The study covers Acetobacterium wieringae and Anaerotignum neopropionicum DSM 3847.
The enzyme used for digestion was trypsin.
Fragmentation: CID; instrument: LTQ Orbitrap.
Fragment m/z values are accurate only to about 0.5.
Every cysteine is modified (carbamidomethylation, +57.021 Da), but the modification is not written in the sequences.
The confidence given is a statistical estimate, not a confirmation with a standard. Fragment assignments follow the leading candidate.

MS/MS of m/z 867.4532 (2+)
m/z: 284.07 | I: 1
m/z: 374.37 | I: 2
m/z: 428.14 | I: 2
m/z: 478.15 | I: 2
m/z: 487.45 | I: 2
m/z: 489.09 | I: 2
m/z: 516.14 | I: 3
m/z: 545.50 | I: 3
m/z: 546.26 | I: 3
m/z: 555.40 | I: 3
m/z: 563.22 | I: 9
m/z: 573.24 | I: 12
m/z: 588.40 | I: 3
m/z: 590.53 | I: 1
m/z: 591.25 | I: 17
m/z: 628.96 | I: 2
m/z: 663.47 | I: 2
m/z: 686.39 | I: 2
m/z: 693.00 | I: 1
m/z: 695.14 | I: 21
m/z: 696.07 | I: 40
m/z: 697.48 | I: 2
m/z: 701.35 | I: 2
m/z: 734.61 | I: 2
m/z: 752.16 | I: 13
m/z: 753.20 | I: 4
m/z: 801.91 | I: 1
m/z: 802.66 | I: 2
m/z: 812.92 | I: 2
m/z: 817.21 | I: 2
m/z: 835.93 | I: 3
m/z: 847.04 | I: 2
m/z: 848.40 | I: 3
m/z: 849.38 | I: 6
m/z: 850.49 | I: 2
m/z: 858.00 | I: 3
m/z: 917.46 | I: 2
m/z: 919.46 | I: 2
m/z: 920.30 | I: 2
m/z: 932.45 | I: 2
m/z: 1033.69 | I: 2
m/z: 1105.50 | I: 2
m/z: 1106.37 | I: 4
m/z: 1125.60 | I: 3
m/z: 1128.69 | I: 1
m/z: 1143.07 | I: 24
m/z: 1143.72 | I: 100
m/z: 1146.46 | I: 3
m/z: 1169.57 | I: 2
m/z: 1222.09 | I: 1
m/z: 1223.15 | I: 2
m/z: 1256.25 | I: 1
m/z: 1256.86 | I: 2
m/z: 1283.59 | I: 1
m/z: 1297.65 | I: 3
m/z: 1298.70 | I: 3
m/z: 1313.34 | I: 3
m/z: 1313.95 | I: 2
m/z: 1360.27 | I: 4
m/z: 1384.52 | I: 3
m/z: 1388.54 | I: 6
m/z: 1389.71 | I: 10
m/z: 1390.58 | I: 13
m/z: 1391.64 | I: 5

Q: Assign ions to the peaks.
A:
| m/z | ion |
|---|---|
| 487.45 | y4 |
| 588.40 | y5 +T |
| 1143.72 | y10 |
| 1384.52 | y13 +AGL |
| 591.25 | b6 |
| 817.21 | b8 +PE |
| 932.45 | b9 +D |
| 1146.46 | b11 +TI |
| 1125.60 | y10-18 |
| 573.24 | b6-18 |
| 563.22 | a6 |

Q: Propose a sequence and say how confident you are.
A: YGEAGLPEDTITINLK [confident]

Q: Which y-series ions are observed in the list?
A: y4, y5, y10 and y13.

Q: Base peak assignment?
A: mz=1143.72; ion=y10; description=the last 10 residues (PEDTITINLK), charge 1+

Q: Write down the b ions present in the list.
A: b6, b8, b9 and b11.

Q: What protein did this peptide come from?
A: Glutamate synthase large subunit (gltB, A0A5D0WR39, Acetobacterium wieringae), residues 1283 to 1298; the same sequence is also encoded elsewhere (other genes: 1).